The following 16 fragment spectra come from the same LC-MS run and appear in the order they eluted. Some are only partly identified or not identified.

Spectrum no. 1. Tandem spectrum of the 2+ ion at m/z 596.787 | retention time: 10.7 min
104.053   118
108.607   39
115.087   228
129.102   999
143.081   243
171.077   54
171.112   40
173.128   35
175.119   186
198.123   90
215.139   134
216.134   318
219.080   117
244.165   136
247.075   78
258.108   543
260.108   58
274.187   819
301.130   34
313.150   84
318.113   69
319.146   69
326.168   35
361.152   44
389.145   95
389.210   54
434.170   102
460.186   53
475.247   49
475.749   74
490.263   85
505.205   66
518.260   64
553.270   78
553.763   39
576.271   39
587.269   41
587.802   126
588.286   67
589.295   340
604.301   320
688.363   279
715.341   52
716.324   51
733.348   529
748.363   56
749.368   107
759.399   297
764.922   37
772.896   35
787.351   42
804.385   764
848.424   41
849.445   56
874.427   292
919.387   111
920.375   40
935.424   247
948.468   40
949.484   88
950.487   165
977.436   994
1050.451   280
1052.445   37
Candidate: SKCDAVAEDVR, confident
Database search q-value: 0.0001
Source protein: Saccharopine dehydrogenase (Amuc_0148, B2ULU8)
Observed mass: 1191.559 Da
Order not shown by the fragments: none
Peak assignments: 175.12 (y1), 198.12 (b2-18), 216.13 (b2), 274.19 (y2), 301.13 (b3-18), 319.15 (b3), 389.21 (y3), 434.17 (b4), 505.21 (b5), 518.26 (y4), 553.27 (y10^2), 589.30 (y5), 688.36 (y6), 759.40 (y7), 874.43 (y8), 919.39 (b9), 977.44 (y9)
Likely interfering peptide: AADMAENSEVR, 2+, precursor 596.76. Ions: 143.08 (b2), 258.11 (b3), 460.19 (b5), 490.26 (y4), 604.30 (y5), 733.35 (y6), 804.39 (y7), 935.42 (y8), 1050.45 (y9)

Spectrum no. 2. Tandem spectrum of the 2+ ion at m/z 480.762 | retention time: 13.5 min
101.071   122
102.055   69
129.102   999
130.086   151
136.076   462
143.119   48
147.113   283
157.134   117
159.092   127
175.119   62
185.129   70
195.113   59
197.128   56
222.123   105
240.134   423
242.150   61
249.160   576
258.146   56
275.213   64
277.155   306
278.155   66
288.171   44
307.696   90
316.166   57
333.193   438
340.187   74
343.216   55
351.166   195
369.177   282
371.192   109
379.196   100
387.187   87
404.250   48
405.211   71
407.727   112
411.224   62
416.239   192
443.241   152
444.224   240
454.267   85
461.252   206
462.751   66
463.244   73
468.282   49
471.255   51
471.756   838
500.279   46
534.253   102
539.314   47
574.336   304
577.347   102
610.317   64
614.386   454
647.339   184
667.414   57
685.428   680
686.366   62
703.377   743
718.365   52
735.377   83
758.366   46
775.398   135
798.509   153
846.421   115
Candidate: EKEIQWK, confident
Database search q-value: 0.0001
Source protein: Rubrerythrin (Amuc_2072, B2UPB0)
Observed mass: 959.509 Da
Order not shown by the fragments: none
Peak assignments: 101.07 (Imm-Q), 102.06 (a1), 129.10 (y1-18), 130.09 (y1-17), 147.11 (y1), 159.09 (Imm-W), 240.13 (b2-18), 242.15 (IQ internal), 258.15 (b2), 316.17 (y2-17), 333.19 (y2), 369.18 (b3-18), 371.19 (EIQ internal), 387.19 (b3), 407.73 (y6-17^2), 416.24 (y6^2), 443.24 (y3-18), 444.22 (y3-17), 461.25 (y3), 471.76 (p-18^2), 500.28 (b4), 574.34 (y4), 610.32 (b5-18), 703.38 (y5)
Likely interfering peptide: YLAPLEKK, 2+, precursor 481.29. Ions: 277.16 (b2), 404.25 (y3), 614.39 (y5), 685.43 (y6), 798.51 (y7)

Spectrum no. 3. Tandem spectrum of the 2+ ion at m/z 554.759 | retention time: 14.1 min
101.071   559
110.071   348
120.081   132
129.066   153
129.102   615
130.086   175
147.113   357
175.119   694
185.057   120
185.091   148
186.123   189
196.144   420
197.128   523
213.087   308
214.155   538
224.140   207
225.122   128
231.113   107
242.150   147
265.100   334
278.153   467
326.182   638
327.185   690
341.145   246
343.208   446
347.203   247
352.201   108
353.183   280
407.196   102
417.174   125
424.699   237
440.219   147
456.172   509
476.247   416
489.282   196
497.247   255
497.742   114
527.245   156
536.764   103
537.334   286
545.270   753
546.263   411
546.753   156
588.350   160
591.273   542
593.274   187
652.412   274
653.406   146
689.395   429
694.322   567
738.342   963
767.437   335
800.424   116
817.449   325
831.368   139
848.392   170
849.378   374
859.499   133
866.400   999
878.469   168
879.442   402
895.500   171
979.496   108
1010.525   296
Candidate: DNGKTWEMK, fairly confident
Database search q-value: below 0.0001
Source protein: exo-alpha-sialidase (Amuc_1547, B2ULI1)
Observed mass: 1107.503 Da
Order not shown by the fragments: G3-K4
Peak assignments: 129.10 (y1-18), 130.09 (y1-17), 147.11 (y1), 278.15 (y2), 407.20 (y3), 440.22 (y7^2), 497.25 (y8^2), 593.27 (y4), 694.32 (y5), 831.37 (b7), 879.44 (y7)

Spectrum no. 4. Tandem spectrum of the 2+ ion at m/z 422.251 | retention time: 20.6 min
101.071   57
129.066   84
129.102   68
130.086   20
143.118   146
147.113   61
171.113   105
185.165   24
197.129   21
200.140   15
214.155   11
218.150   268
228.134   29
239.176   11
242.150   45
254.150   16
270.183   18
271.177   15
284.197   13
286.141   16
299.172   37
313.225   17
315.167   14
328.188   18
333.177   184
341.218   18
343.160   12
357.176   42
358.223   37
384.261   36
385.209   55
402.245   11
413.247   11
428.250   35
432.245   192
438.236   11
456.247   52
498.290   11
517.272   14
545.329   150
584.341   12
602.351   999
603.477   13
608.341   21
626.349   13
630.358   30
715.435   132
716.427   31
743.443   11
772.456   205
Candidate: AGLGLVDAK, confident
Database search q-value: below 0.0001
Source protein: Large ribosomal subunit protein bL12 (rplL, B2UQY3)
Observed mass: 842.487 Da
Order not shown by the fragments: none
Peak assignments: 101.07 (a2), 129.07 (b2), 129.10 (y1-18), 130.09 (y1-17), 143.12 (GL-28 internal), 147.11 (y1), 171.11 (GL internal), 200.14 (y2-18), 214.16 (a3), 218.15 (y2), 228.13 (GLG internal), 242.15 (b3), 270.18 (GLV internal), 271.18 (a4), 284.20 (LGL internal), 286.14 (VDA internal), 299.17 (b4), 315.17 (y3-18), 328.19 (LVD internal), 333.18 (y3), 341.22 (GLGL internal), 358.22 (y7^2), 385.21 (GLVD internal), 413.25 (p-18^2), 432.25 (y4), 545.33 (y5), 584.34 (y6-18), 602.35 (y6), 608.34 (b7-18), 626.35 (b7), 715.44 (y7), 772.46 (y8)
Likely interfering peptide: VLLDVQR, 2+, precursor 421.76. Ions: 402.25 (y3), 517.27 (y4), 630.36 (y5), 743.44 (y6)

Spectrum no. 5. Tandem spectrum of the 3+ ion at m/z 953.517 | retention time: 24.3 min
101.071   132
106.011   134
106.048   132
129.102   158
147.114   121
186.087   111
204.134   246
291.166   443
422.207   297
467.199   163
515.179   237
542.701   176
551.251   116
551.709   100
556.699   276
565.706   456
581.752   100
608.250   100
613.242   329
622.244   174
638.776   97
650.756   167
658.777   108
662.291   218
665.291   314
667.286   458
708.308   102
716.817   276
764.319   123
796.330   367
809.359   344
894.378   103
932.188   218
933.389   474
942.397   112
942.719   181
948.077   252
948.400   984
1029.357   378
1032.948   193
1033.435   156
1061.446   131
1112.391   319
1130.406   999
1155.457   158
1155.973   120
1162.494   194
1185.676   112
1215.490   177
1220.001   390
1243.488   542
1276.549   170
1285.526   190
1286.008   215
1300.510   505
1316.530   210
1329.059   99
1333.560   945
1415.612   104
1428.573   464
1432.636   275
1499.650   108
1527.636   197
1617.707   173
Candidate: VGNAM(ox)PLKNVPLGTSVHNIEIRPGSGGK, tentative
Observed mass: 2857.529 Da
Peak assignments: 129.10 (a2), 147.11 (y1), 204.13 (y2), 932.19 (p-64^3), 1185.68 (y23^2)

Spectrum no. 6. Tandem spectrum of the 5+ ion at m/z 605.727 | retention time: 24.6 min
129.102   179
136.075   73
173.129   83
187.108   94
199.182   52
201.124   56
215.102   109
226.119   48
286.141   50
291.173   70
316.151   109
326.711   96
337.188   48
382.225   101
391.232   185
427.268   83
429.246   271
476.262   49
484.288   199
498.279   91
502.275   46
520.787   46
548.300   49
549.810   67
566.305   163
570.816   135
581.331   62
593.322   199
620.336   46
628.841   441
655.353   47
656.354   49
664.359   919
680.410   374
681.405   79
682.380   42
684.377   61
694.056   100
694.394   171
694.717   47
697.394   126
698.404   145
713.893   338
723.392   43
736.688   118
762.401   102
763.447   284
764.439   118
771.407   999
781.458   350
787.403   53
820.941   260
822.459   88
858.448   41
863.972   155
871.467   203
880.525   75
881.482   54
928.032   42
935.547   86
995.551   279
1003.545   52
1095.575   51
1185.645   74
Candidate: ILEKGDMASPQKPVYNISLNHTKWVR, leaning / ILEKGDMASPQKPVYNLSLNHTKWVR, doubtful
The sequence fits with Ile and with Leu.
Observed mass: 3023.599 Da
Peak assignments (first sequence): 136.08 (Imm-Y), 199.18 (a2), 570.82 (y9^2), 656.35 (b6), 684.38 (y11^2), 694.06 (y17^3), 694.39 (y17^3 iso1), 787.40 (b7), 858.45 (b8), 863.97 (y14^2), 928.03 (y15^2)
Likely interfering peptide: KAVQGPVTVDVAASYLQKHPNAK, 4+, precursor 606.09. Ions: 427.27 (b4), 429.25 (y4), 484.29 (b5), 566.31 (y5), 680.41 (b7), 781.46 (b8), 822.46 (y7), 880.53 (b9), 935.55 (y8), 995.55 (b10), 1185.65 (y10)

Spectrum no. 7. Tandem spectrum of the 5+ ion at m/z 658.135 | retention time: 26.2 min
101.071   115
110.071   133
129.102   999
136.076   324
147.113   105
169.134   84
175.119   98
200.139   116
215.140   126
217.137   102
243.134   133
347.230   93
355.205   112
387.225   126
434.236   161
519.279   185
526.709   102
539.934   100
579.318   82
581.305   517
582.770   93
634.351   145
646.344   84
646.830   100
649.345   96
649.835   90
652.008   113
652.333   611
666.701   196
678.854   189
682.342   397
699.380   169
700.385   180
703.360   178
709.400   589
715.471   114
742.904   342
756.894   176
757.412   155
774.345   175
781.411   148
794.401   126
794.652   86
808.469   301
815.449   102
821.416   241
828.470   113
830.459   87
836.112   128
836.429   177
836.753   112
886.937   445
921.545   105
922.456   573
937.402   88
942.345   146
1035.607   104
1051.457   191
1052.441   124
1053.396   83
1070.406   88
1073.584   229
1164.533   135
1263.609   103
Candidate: IGYHDWIRLHNPDYGKKPSEVVYGDVTK, fairly confident
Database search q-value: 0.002
Source protein: DNA-directed RNA polymerase subunit beta' (rpoC, B2UQY1)
Observed mass: 3285.639 Da
Order not shown by the fragments: I1-H10, P12-D13, Y14-V21, G24-D25, V26-T27
Peak assignments: 110.07 (Imm-H), 129.10 (y1-18), 136.08 (Imm-Y), 147.11 (y1), 347.23 (y3), 519.28 (y5), 539.93 (b13^3), 646.34 (b10^2), 682.34 (y6), 703.36 (b11^2), 781.41 (y7)

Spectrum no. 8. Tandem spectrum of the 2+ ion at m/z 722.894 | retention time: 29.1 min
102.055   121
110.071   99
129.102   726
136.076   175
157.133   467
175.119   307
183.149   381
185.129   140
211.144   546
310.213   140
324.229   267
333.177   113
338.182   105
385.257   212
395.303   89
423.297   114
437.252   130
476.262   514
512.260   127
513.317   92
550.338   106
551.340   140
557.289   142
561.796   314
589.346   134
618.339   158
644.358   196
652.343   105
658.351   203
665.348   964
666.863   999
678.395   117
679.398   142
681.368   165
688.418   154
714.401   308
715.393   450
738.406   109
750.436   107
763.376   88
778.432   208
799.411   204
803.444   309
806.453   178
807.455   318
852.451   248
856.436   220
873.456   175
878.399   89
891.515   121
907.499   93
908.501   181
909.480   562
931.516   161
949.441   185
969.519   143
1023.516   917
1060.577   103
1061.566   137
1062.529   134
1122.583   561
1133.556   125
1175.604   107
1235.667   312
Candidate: LGVDEKDVIPFGR, fairly confident
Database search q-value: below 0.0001
Source protein: Formate--tetrahydrofolate ligase (fhs, B2UN63)
Observed mass: 1443.773 Da
Order not shown by the fragments: L1-V3, E5-K6, P10-G12
Peak assignments: 102.06 (Imm-E), 175.12 (y1), 476.26 (y4), 589.35 (y5), 688.42 (y6), 803.44 (y7), 856.44 (b8), 969.52 (b9), 1060.58 (y9), 1175.60 (y10)
Likely interfering peptide: AIDTLKLEGDEATGAQIVYR, 3+, precursor 721.71. Ions: 185.13 (b2), 338.18 (y2), 437.25 (y3), 550.34 (y4), 678.40 (y5), 806.45 (y7), 907.50 (y8)

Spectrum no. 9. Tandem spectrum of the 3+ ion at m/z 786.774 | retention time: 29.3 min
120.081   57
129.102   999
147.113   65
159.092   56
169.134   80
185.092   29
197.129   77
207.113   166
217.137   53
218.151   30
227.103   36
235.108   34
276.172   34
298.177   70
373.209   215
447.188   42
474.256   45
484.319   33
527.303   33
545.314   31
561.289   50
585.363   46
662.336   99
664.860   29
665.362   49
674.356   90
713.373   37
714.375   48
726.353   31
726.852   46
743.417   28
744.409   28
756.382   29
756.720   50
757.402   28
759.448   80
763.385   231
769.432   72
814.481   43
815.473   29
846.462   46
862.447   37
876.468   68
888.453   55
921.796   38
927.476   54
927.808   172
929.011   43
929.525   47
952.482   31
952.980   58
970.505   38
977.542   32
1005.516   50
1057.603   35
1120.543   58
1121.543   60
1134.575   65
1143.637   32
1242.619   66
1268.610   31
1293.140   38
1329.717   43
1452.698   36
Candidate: MLEKNLIRANEDIVTVSTIAK, fairly confident
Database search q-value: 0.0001
Source protein: Antitoxin SocA-like Panacea domain-containing protein (Amuc_0327, B2UMW1)
Observed mass: 2357.300 Da
Order not shown by the fragments: M1-L2, E3-K4, N5-L6, I7-D12, I13-I19
Peak assignments: 129.10 (y1-18), 147.11 (y1), 217.14 (a2), 218.15 (y2), 714.38 (b12^2), 815.47 (y15^2), 862.45 (b15-17^2), 929.01 (y17^2), 1057.60 (y19^2)
Likely interfering peptide: SFKPVTPSNRYKVWPSFDEITTSTPEK, 4+, precursor 786.15. Ions: 235.11 (b2), 373.21 (y3), 474.26 (y4), 561.29 (y5), 662.34 (y6), 763.39 (y7), 876.47 (y8), 1005.52 (y9), 1120.54 (y10)

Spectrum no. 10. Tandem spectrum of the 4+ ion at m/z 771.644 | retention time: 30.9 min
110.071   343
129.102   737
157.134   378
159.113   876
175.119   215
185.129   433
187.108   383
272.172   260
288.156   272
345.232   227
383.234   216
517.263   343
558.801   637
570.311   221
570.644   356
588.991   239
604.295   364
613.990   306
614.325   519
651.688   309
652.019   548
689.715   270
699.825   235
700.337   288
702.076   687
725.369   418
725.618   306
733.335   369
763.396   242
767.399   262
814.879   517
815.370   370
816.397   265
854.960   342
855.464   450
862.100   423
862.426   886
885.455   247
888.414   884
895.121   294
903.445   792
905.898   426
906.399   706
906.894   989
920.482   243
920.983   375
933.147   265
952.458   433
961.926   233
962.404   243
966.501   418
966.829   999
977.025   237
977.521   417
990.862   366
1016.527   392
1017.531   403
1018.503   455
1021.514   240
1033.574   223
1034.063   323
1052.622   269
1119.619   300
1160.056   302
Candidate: SVTLVHKGNIMKFTEGGFRDWGYDVAR, fairly confident
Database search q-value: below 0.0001
Source protein: Isocitrate dehydrogenase [NADP] (Amuc_1880, B2UN83)
Observed mass: 3082.547 Da
Order not shown by the fragments: S1-V2, G8-M11, T14-E15, G16-A26
Peak assignments: 110.07 (Imm-H), 159.11 (a2), 175.12 (y1), 187.11 (b2), 288.16 (b3), 383.23 (b7^2), 699.83 (y12^2), 767.40 (p-17^4), 814.88 (y14^2), 816.40 (y21^3), 862.10 (y22^3), 888.41 (y15^2), 895.12 (y23^3), 952.46 (y16^2), 966.50 (y25^3), 966.83 (y25^3 iso1), 1160.06 (y20^2)
Likely interfering peptide: IASAIARKNKWMAEHMLLLGIESPDGTK, 4+, precursor 770.92. Ions: 185.13 (b2), 517.26 (y5), 604.30 (y6), 733.34 (y7), 903.45 (y9), 1016.53 (y10)

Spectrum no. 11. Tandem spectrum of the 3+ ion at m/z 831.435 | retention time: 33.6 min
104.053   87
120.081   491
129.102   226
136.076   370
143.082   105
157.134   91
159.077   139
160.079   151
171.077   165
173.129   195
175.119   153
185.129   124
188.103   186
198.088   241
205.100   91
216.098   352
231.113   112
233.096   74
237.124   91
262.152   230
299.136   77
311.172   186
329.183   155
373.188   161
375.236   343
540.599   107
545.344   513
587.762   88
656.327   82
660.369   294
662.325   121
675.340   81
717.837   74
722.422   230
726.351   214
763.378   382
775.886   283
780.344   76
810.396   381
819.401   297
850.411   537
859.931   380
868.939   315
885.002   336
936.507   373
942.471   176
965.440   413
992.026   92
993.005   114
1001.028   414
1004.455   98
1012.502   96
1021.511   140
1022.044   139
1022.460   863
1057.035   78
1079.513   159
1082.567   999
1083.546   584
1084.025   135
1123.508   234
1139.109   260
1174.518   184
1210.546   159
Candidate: NTIYECPLDLSQDKIDRIVTR, fairly confident
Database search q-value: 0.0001
Source protein: CTP synthase (pyrG, B2ULX0)
Observed mass: 2491.283 Da
Order not shown by the fragments: N1-T2, P7-D9, L10-I18, V19-T20
Peak assignments: 136.08 (Imm-Y), 175.12 (y1), 188.10 (a2), 198.09 (b2-18), 216.10 (b2), 311.17 (b3-18), 329.18 (b3), 375.24 (y3), 722.42 (y12^2), 885.00 (y15^2), 936.51 (y16^2), 992.03 (y17-18^2), 1001.03 (y17^2), 1082.57 (y18^2), 1139.11 (y19^2)

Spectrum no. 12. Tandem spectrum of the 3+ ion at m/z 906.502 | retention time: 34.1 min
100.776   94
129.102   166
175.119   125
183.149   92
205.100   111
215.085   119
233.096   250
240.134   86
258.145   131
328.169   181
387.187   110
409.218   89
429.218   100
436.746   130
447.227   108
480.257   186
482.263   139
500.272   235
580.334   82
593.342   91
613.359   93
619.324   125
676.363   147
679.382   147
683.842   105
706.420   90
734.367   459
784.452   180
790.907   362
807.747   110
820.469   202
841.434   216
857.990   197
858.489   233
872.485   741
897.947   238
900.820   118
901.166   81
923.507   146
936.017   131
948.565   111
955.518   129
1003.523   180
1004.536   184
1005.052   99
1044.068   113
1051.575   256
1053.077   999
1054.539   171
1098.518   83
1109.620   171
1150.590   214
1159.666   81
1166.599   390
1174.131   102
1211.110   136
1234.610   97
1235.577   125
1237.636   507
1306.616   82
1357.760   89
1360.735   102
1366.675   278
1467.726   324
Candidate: LGSLELPHGRVPTPIFMPVGTQGSVK, fairly confident
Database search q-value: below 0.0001
Source protein: Queuine tRNA-ribosyltransferase (tgt, B2UMR2)
Observed mass: 2716.484 Da
Order not shown by the fragments: L1-S3, G9-V11, P12-T13, P14-I15, P18-V19, G20-K26
Peak assignments: 129.10 (y1-18), 240.13 (b3-18), 258.15 (b3), 328.17 (MPV internal), 387.19 (GSLE internal), 436.75 (y9^2), 482.26 (b5-18), 500.27 (b5), 580.33 (b11^2), 613.36 (b6), 676.36 (y7), 679.38 (b13^2), 784.45 (b15^2), 857.99 (b16^2), 858.49 (b16^2 iso1), 872.49 (y9), 900.82 (p-17^3), 923.51 (b17^2), 936.02 (y18^2), 1003.52 (y10), 1004.54 (y19^2), 1044.07 (y20-18^2), 1053.08 (y20^2), 1109.62 (y21^2), 1150.59 (y11), 1159.67 (b11), 1174.13 (y22^2), 1357.76 (b13), 1360.74 (y13)
Likely interfering peptide: MTITEADCKNLIAYAR, 2+, precursor 906.95. Ions: 175.12 (y1), 233.10 (b2), 409.22 (y3), 447.23 (b4), 480.26 (y4), 593.34 (y5), 820.47 (y7), 948.57 (y8), 1051.58 (y9), 1166.60 (y10), 1237.64 (y11), 1366.68 (y12), 1467.73 (y13)

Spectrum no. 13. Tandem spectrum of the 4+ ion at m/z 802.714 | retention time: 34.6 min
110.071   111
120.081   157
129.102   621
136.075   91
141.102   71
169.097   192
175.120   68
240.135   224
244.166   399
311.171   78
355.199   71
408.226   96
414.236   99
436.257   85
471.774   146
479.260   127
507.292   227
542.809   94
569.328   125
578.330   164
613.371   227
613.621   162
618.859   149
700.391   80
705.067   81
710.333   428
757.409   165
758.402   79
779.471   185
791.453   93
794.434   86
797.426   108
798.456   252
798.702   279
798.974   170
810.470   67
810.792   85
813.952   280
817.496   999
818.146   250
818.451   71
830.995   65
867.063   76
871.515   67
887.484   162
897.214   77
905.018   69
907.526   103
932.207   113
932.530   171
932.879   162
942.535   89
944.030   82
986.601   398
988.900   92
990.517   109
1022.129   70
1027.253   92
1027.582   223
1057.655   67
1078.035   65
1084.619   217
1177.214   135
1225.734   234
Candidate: KLGDKRPAAEAVYNLFINATKKPLPVEPK, fairly confident
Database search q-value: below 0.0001
Source protein: Tetratricopeptide TPR_2 repeat protein (Amuc_0544, B2UP12)
Observed mass: 3206.827 Da
Order not shown by the fragments: L2-D4, K5-V12, N18-K22, P23-L24, P25-E27, P28-K29
Peak assignments: 120.08 (Imm-F), 129.10 (y1-18), 136.08 (Imm-Y), 141.10 (b3-18^2), 240.14 (PAA internal), 244.17 (y2), 355.20 (y3-18), 414.24 (b4), 569.33 (y5), 618.86 (b12^2), 700.39 (b13^2), 757.41 (b14^2), 779.47 (y7), 798.46 (p-17^4), 798.70 (p-17^4 iso1), 810.47 (b22^3), 813.95 (b15^2), 887.48 (b16^2), 932.21 (y25^3), 944.03 (b17^2), 988.90 (b27^3), 1027.25 (y28^3), 1027.58 (b19-18^2)

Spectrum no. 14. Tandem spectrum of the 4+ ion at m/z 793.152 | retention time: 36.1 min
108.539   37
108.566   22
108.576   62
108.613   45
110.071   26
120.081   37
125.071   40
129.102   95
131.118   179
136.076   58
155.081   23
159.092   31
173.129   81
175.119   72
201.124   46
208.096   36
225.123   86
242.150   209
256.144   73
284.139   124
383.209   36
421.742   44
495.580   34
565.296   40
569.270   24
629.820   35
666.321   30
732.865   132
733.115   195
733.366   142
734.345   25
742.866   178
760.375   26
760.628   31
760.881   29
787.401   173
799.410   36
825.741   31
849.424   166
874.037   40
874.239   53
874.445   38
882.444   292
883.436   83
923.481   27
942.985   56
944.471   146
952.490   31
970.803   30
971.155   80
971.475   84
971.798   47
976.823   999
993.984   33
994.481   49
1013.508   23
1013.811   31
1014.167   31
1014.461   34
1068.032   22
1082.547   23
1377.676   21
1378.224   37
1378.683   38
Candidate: LQPWVADGRFDSSLLPEESAELRNFHR, confident
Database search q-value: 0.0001
Source protein: Alpha amylase catalytic region (Amuc_1637, B2UM13)
Observed mass: 3168.579 Da
Order not shown by the fragments: L1-Q2, G8-D11, S12-L14, P16-E17, S19-E21, L22-H26
Peak assignments: 110.07 (Imm-H), 120.08 (Imm-F), 159.09 (Imm-W), 173.13 (SL-28 internal), 175.12 (y1), 201.12 (SL internal), 225.12 (b2-17), 242.15 (b2), 256.14 (PW-28 internal), 284.14 (PW internal), 383.21 (PWV internal), 421.74 (y6^2), 495.58 (y12^3), 565.30 (y9^2), 569.27 (PWVAD internal), 629.82 (y10^2), 732.87 (y25^4), 733.12 (y25^4 iso1), 733.37 (y25^4 iso2), 742.87 (y12^2), 787.40 (y20^3), 799.41 (y13^2), 825.74 (y21^3), 849.42 (y22^3), 882.44 (y23^3), 942.99 (y16^2), 944.47 (y24^3), 976.82 (y25^3)

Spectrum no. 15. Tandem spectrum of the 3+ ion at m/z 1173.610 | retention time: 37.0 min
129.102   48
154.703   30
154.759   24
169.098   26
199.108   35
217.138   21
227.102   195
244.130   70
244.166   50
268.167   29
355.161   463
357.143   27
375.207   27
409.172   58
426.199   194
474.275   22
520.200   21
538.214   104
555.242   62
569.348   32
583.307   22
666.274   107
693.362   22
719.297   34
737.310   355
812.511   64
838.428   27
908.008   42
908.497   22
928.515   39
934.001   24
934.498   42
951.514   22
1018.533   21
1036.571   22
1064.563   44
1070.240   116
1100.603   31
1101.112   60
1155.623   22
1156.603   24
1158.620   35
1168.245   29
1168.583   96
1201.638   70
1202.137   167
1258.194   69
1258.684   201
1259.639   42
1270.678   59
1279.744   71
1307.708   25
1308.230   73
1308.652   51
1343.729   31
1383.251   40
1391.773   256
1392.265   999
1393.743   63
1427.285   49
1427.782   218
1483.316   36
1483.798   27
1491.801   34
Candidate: (pyro)-QAEPEQAPAVISDATTIGEGYKPAVAEPKLVMPK, fairly confident
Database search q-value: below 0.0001
Source protein: Protein translocase subunit SecA (secA, B2UPV6)
Observed mass: 3517.808 Da
Order not shown by the fragments: Q1-P4, P8-A9, S12-D13, A14-K22, P23-E27, P28-L30, P33-K34
Peak assignments: 129.10 (y1-18), 244.17 (y2), 268.17 (PAV internal), 355.16 (PEQ internal), 375.21 (y3), 409.17 (b4), 426.20 (PEQA internal), 474.28 (y4), 520.20 (b5-18), 538.21 (b5), 569.35 (PKLVM internal), 583.31 (PAVISD internal), 666.27 (b6), 719.30 (b7-18), 737.31 (b7), 812.51 (y7), 1100.60 (y21^2), 1101.11 (y21^2 iso1), 1201.64 (y23^2), 1202.14 (y23^2 iso1), 1258.19 (y24^2), 1279.74 (y12), 1307.71 (y25^2), 1383.25 (y27-17^2), 1391.77 (y27^2), 1427.29 (y28^2)

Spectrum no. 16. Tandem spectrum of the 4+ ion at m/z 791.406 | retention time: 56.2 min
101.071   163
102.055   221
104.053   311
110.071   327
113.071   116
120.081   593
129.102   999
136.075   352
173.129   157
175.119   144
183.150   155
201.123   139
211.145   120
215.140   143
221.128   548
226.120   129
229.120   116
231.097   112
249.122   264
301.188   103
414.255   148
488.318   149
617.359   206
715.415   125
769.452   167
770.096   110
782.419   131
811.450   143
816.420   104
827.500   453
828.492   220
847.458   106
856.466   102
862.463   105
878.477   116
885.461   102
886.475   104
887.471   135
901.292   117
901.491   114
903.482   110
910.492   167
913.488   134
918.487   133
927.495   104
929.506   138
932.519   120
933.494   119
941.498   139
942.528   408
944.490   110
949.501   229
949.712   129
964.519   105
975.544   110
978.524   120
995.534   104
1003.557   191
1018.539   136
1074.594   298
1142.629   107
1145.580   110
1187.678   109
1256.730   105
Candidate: SLAERIVYAAIDMANEGTDSIDPLEVITR, fairly confident
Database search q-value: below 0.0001
Source protein: Small ribosomal subunit protein uS7 (rpsG, B2UMU3)
Observed mass: 3161.595 Da
Order not shown by the fragments: S1-L2, A3-V7, D12-D19, S20-I21, P23-L24, V26-T28
Peak assignments: 102.06 (Imm-E), 104.05 (Imm-M), 136.08 (Imm-Y), 173.13 (a2), 175.12 (y1), 201.12 (b2), 414.26 (y7^2), 488.32 (y4), 617.36 (y5), 769.45 (b7), 827.50 (y7), 932.52 (b8), 942.53 (y8), 1003.56 (b9), 1074.59 (b10), 1142.63 (y10), 1187.68 (b11)

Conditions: The sample derives from Akkermansia muciniphila ATCC BAA-835. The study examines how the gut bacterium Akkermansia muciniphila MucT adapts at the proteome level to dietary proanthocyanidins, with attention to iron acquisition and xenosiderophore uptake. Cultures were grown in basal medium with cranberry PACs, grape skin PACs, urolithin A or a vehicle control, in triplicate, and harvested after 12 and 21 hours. Recorded for this sample: strain: MucT (ATCC BAA-835); material: cells; medium: basal medium; treatment: vehicle control; time: 21 h. The digestion used trypsin. Mass spectrometer: Orbitrap Exploris 480. Fragmentation method: HCD.